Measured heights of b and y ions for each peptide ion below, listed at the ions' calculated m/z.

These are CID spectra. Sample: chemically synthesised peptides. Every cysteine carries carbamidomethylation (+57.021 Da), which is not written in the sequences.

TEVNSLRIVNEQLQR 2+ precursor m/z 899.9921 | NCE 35
303.18 2 y2
416.26 3 y3
544.32 24 y4
578.33 3 y9^2
628.34 2 b11^2
634.88 6 y10^2
673.36 6 y5
678.39 4 y11^2
692.36 1 b12^2
735.41 5 y12^2
748.91 2 b13^2
784.95 100 y13^2
787.41 18 y6
800.43 12 b7
812.94 1 b14^2
849.47 4 y14^2
886.47 21 y7
913.51 4 b8
999.56 28 y8
1012.58 16 b9
1126.62 10 b10
1255.66 33 b11
1355.78 2 y11
1383.72 10 b12
1469.82 2 y12
1496.81 9 b13
1624.87 17 b14

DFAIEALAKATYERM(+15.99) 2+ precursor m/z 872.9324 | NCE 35
263.10 10 b2
322.15 5 y2
334.14 20 b3
447.22 10 b4
576.27 10 b5
585.30 10 y10^2
614.26 20 y4
647.30 45 b6
649.82 10 y11^2
706.37 10 y12^2
715.31 55 y5
741.88 35 y13^2
760.39 40 b7
786.35 100 y6
790.41 30 b14^2
815.42 55 y14^2
831.42 40 b8
914.44 60 y7
985.48 65 y8
1030.56 30 b10
1098.56 30 y9
1131.60 10 b11
1169.60 35 y10
1294.67 10 b12
1298.64 30 y11
1423.71 10 b13

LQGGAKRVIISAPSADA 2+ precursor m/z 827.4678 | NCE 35
276.12 1 y3
460.20 50 y5
462.29 1 b9^2
531.24 11 y6
555.32 1 b6
597.87 3 b12^2
618.27 6 y7
646.40 5 b13^2
678.39 2 y14^2
689.91 9 b14^2
706.90 12 y15^2
711.43 6 b7
725.43 15 b15^2
731.36 12 y8
770.93 5 y16^2
782.94 100 b16^2
810.49 14 b8
844.44 1 y9
923.58 24 b9
1036.66 42 b10
1099.61 5 y11
1123.69 7 b11
1194.73 72 b12
1227.71 3 y12
1412.79 3 y15